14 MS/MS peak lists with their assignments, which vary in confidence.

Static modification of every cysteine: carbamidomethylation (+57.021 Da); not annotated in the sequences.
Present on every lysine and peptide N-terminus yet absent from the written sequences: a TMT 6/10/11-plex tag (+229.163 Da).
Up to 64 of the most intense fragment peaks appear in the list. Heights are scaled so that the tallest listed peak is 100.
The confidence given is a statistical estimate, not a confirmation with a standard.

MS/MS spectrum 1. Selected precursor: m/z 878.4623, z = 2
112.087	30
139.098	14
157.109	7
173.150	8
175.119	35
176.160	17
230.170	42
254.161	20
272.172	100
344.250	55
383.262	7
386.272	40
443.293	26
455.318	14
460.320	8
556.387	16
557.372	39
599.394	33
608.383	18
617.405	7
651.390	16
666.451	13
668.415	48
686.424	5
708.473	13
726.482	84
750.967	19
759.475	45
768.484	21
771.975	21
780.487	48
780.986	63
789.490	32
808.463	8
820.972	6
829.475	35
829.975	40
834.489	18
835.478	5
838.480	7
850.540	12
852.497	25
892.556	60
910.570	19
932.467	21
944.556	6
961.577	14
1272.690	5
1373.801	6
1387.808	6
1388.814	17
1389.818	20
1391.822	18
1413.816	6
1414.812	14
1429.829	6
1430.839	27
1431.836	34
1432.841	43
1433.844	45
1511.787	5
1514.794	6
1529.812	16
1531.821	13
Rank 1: RGRS(+79.97)PS(+79.97)PKPR
Est. probability: 0.99
Fragment ions: 175.12 y1, 272.17 y2, 726.48 y4, 386.27 b1, 443.29 b2, 599.39 b3, 157.11 y1-H2O, 254.16 y2-H2O, 708.47 y4-H2O, 892.56 y6-H3PO4, 668.42 b4-H3PO4, 932.47 b6-H3PO4, 829.48 precursor-H3PO4++, 112.09 R-NH3 immonium, 230.17 whole tag, 829.98 precursor-H3PO4++ isotope

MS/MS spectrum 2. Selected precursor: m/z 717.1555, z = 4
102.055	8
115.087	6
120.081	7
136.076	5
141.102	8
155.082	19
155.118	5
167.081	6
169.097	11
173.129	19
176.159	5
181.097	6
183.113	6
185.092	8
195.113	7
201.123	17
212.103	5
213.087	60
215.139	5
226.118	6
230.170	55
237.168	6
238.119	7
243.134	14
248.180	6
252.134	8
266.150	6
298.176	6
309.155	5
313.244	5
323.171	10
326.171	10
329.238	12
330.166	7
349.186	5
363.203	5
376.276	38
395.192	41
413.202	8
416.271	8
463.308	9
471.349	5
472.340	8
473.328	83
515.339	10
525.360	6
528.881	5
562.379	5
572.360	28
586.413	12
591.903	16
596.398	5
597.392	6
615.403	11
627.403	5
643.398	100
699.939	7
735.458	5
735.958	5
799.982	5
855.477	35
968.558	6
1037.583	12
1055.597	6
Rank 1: unassigned

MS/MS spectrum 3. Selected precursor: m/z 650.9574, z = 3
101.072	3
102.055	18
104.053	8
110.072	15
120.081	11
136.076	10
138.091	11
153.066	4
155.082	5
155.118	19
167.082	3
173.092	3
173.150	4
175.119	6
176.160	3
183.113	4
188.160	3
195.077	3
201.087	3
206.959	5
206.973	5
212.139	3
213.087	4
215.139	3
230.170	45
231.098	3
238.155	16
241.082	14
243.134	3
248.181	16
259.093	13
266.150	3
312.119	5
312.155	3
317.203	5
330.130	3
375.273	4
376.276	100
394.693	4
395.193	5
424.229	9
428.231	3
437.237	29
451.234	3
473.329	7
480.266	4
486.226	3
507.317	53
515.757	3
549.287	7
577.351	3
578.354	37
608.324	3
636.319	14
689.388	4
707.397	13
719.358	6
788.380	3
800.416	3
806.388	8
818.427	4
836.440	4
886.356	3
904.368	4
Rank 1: SYS(+79.97)STS(+79.97)IEEAMK
Est. probability: 0.45
Lower-ranked matches: SYS(+79.97)ST(+79.97)SIEEAMK (0.20); SYSS(+79.97)TS(+79.97)IEEAMK (0.15); SYSS(+79.97)T(+79.97)SIEEAMK (0.10)
Fragment ions (best match): 376.28 y1, 507.32 y2, 578.35 y3, 707.40 y4, 836.44 y5, 317.20 b1, 480.27 b2, 689.39 y4-H2O, 818.43 y5-H2O, 549.29 b3-H3PO4, 636.32 b4-H3PO4, 904.37 b6-H3PO4, 173.09 int(EA-CO), 201.09 int(EA), 215.14 int(IE-CO), 231.10 int(EE-CO), 241.08 int(EE-H2O), 243.13 int(IE), 259.09 int(EE), 312.12 int(EEA-H2O), 330.13 int(EEA), 102.06 E immonium, 104.05 M immonium, 136.08 Y immonium, 230.17 whole tag

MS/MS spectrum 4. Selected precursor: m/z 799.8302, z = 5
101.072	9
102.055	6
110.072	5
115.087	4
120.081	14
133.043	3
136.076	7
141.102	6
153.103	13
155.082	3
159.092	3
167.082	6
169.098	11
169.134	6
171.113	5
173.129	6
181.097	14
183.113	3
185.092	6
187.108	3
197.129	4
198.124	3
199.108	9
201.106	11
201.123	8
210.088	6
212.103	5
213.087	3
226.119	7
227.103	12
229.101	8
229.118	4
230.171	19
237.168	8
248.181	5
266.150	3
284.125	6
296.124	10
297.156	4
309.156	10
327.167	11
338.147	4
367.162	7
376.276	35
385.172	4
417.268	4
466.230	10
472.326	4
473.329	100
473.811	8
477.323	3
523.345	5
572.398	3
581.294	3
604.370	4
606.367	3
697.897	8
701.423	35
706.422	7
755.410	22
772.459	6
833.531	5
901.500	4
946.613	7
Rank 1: no reliable match

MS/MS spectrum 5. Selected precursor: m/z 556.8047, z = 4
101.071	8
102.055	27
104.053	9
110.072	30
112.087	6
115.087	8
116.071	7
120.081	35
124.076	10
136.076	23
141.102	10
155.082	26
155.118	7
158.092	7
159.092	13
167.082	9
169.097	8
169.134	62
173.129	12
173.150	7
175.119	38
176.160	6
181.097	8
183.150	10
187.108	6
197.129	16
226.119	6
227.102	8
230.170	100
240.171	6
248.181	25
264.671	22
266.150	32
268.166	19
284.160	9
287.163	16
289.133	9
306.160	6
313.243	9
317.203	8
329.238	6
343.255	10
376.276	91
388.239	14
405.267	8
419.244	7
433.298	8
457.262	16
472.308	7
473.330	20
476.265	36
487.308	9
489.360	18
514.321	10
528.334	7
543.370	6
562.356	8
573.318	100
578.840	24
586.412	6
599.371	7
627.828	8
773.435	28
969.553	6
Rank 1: SAS(+79.97)VNKEPVSLPGIMR selected as M+1
Est. probability: 0.99
Fragment ions: 175.12 y1, 306.16 y2, 419.24 y3, 476.27 y4, 573.32 y5, 287.16 y5++, 773.44 y7, 969.55 y9, 317.20 b1, 388.24 b2, 627.83 b7++, 158.09 y1-NH3, 289.13 y2-NH3, 457.26 b3-H3PO4, 514.32 b6-H3PO4++, 578.84 b7-H3PO4++, 266.15 int(PVS-H2O), 268.17 int(LPG), 284.16 int(PVS), 102.06 E immonium, 104.05 M immonium, 112.09 R-NH3 immonium, 230.17 whole tag

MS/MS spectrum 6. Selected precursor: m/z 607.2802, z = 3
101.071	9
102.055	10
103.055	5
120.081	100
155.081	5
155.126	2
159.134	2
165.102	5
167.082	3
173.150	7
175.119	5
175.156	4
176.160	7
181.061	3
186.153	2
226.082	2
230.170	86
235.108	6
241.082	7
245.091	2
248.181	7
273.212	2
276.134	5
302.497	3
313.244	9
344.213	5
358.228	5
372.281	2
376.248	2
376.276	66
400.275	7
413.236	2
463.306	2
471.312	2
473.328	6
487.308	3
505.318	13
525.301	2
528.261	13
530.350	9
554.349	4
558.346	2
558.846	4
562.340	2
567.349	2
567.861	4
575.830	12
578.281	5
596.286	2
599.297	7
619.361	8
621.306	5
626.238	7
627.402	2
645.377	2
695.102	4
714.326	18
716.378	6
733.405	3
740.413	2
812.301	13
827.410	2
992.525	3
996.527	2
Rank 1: NS(+79.97)DADFQNNEK
Est. probability: 0.99
Fragment ions: 376.28 y1, 505.32 y2, 619.36 y3, 733.41 y4, 344.21 b1, 626.24 b3, 812.30 b5, 487.31 y2-H2O, 716.38 y4-NH3, 413.24 b2-H3PO4, 528.26 b3-H3PO4, 599.30 b4-H3PO4, 714.33 b5-H3PO4, 276.13 int(FQ), 101.07 Q immonium, 102.06 E immonium, 120.08 F immonium, 230.17 whole tag

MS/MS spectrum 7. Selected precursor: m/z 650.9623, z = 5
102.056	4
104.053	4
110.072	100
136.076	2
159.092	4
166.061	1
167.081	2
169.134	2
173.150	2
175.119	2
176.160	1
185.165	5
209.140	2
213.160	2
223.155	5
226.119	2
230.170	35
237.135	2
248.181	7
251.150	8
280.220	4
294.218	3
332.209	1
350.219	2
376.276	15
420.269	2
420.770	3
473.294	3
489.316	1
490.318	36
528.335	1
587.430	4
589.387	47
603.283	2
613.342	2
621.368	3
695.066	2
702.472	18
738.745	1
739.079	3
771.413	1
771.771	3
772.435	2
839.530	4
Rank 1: no peptide assigned

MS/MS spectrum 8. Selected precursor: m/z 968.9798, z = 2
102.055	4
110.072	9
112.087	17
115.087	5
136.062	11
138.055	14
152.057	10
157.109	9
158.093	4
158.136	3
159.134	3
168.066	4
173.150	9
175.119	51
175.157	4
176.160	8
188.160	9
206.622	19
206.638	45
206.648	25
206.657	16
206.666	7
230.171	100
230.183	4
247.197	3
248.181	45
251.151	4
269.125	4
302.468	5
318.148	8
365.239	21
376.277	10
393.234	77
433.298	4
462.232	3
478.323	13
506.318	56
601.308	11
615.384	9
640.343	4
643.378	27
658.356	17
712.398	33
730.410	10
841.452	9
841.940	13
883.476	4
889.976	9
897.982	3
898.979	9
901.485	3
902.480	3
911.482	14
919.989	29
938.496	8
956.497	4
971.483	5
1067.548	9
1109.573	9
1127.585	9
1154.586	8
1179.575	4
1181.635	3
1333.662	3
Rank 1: YLHSPES(+79.97)RPVTGER
Est. probability: 0.65
Lower-ranked matches: YLHS(+79.97)PESRPVTGER (0.30)
Fragment ions (best match): 175.12 y1, 462.23 y4, 658.36 y6, 393.23 b1, 506.32 b2, 643.38 b3, 730.41 b4, 956.50 b6, 157.11 y1-H2O, 158.09 y1-NH3, 640.34 y6-H2O, 883.48 y8-H3PO4, 1109.57 y10-H3PO4, 1333.66 y12-H3PO4, 712.40 b4-H2O, 938.50 b6-H2O, 1181.64 b8-H3PO4, 365.24 a1, 478.32 a2, 615.38 a3, 919.99 precursor-H3PO4++, 251.15 int(LH), 102.06 E immonium, 110.07 H immonium, 112.09 R-NH3 immonium, 230.17 whole tag

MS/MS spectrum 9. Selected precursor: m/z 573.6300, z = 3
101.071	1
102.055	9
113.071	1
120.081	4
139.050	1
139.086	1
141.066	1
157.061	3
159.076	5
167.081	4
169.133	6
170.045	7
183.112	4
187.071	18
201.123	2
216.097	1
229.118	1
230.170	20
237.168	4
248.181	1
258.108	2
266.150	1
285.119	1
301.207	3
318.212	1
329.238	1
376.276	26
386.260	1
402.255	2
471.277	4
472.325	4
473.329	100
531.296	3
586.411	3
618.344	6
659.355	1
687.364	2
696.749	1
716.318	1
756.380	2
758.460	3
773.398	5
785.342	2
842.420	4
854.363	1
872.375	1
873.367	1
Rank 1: no confident match

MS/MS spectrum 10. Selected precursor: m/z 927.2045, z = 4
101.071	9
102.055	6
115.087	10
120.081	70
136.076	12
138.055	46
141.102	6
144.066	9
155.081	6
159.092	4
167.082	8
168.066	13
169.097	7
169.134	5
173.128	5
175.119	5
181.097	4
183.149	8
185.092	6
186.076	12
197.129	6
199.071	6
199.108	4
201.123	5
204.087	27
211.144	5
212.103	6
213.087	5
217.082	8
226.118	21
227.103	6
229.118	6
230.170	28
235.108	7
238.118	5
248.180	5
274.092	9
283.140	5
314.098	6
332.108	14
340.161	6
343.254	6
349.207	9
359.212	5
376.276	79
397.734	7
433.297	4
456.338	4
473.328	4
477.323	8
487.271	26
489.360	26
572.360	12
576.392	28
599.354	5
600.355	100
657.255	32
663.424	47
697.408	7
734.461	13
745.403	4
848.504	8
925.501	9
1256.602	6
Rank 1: no confident match

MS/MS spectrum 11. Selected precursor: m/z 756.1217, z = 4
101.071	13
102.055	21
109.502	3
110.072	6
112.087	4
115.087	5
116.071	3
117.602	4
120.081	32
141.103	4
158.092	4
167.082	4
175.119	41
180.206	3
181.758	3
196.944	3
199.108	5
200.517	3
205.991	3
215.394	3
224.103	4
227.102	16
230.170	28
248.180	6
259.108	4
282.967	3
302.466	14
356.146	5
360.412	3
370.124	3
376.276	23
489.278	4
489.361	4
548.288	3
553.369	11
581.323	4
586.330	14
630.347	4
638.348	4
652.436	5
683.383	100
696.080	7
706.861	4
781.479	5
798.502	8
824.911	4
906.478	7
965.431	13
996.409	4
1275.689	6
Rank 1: unidentified

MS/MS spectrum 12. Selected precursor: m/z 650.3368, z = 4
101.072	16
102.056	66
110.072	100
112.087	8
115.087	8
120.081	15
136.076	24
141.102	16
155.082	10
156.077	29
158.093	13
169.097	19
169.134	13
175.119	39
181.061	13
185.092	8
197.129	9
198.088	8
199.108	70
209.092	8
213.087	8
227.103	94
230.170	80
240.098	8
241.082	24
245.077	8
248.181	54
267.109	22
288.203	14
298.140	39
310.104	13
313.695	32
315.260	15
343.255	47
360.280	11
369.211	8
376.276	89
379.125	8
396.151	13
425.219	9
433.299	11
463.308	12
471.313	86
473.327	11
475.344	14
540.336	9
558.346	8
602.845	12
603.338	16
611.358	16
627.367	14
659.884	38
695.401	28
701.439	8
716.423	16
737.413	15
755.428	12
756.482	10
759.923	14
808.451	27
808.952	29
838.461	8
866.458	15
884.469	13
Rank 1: no reliable match

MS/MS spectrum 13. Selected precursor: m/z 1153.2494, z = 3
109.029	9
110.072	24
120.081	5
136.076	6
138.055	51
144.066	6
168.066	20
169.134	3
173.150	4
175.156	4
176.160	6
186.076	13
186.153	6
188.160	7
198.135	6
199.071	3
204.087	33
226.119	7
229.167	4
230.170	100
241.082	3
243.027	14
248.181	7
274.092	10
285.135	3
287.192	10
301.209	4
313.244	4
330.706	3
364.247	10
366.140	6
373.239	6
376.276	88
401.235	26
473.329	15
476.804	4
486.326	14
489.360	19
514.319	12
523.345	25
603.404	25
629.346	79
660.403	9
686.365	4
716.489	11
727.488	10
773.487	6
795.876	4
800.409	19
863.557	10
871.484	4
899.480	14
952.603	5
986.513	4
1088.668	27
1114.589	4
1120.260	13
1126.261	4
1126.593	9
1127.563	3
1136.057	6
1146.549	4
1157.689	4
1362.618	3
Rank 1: no peptide assigned

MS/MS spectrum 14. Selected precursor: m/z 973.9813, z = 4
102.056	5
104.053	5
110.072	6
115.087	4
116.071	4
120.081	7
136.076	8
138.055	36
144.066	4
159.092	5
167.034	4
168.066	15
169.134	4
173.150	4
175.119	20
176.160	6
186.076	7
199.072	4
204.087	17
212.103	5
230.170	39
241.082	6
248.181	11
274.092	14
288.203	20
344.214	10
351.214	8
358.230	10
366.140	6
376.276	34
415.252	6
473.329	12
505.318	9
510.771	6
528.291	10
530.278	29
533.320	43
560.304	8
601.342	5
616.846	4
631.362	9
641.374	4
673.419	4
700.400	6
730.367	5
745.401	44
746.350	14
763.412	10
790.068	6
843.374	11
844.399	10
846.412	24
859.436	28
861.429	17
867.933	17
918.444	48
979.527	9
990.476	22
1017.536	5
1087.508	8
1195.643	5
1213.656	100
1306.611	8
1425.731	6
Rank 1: unassigned

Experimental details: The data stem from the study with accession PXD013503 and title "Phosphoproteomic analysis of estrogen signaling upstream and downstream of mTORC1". Origin (species): Homo sapiens. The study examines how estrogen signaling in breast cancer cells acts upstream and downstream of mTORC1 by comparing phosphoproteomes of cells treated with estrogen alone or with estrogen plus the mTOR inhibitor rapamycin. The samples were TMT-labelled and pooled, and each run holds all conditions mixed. Analysis was carried out on Q Exactive.